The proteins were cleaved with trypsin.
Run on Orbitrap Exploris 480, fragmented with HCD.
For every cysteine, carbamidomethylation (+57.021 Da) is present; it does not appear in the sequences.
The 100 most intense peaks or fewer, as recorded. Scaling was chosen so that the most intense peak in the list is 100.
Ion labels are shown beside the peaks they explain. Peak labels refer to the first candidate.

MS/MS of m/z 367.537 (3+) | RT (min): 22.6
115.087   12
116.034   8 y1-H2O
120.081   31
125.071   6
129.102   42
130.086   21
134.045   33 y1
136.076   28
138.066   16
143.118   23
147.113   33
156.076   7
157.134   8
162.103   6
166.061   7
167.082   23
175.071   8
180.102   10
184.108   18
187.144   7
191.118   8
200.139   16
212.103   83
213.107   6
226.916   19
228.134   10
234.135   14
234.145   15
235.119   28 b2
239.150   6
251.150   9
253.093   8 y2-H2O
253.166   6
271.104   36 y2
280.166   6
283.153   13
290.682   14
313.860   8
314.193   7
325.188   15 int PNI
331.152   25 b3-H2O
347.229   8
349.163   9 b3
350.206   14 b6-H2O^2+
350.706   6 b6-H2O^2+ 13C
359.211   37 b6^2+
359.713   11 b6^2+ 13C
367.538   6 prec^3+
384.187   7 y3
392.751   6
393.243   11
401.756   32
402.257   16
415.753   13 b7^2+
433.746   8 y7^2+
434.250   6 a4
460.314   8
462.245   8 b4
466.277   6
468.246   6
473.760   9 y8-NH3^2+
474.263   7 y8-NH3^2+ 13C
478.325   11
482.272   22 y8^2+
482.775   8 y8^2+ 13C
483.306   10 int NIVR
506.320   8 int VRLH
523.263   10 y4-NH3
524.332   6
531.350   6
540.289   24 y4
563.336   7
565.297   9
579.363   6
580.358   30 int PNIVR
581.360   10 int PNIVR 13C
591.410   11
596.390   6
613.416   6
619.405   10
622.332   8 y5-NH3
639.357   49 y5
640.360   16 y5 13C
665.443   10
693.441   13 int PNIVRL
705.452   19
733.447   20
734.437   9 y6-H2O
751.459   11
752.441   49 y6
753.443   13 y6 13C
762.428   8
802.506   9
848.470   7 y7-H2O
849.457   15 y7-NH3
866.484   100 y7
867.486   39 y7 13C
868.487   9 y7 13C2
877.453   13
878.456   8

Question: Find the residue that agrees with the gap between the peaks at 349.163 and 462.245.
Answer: Subtraction gives 113.082, which matches the residue mass of leucine or isoleucine (L/I) (113.084).

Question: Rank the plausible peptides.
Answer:
1. HPNIVRLHD [99%]